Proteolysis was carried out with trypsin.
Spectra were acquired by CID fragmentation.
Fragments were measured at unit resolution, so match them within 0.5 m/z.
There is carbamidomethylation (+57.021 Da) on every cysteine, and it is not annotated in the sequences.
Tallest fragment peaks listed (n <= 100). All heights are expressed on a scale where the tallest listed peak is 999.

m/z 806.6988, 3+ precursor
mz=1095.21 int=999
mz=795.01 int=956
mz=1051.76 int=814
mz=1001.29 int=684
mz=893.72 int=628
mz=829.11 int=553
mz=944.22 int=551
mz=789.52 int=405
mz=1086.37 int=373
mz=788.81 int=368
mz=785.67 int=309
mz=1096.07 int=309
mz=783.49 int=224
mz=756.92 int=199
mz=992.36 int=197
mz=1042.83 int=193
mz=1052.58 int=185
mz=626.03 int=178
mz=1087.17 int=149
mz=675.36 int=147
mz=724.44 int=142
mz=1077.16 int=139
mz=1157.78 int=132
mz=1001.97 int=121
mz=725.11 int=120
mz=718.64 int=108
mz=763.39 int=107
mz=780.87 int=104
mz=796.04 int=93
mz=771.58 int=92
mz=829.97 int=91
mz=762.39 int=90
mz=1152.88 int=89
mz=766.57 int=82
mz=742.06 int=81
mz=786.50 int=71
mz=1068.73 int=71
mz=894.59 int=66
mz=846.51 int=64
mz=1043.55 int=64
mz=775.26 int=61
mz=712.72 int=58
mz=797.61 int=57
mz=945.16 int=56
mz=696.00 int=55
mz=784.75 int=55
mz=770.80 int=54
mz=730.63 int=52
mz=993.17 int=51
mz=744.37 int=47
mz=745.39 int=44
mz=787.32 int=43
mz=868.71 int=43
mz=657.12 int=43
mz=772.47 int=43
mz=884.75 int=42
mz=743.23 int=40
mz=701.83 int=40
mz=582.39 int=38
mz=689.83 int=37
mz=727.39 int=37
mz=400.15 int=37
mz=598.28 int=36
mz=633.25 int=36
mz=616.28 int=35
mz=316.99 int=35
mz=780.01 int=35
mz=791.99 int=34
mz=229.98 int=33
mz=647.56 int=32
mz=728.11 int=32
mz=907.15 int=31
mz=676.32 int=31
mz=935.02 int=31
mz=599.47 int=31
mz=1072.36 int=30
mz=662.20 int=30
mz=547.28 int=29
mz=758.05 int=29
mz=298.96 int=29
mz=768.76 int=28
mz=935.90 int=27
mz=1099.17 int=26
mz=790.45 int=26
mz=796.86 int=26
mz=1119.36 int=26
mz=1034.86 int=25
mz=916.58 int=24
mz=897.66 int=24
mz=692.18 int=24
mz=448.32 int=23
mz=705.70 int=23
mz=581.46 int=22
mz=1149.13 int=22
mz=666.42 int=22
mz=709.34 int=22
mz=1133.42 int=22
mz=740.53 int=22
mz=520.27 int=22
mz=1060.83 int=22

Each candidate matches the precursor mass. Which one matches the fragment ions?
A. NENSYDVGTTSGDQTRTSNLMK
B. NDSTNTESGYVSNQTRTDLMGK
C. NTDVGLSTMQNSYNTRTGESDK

B = NDSTNTESGYVSNQTRTDLMGK.

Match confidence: 99%
Fragment ions: 448.32 [y(4)], 626.03 [y(11) 2+], 675.36 [y(12) 2+], 756.92 [y(13) 2+], 785.67 [y(14) 2+], 829.11 [y(15) 2+], 893.72 [y(16) 2+], 944.22 [y(17) 2+], 1001.29 [y(18) 2+], 1051.76 [y(19) 2+], 1095.21 [y(20) 2+], 1152.88 [y(21) 2+], 229.98 [b(2)], 633.25 [b(6)], 762.39 [b(7)], 1042.83 [b(19) 2+ or y(19)-H2O 2+]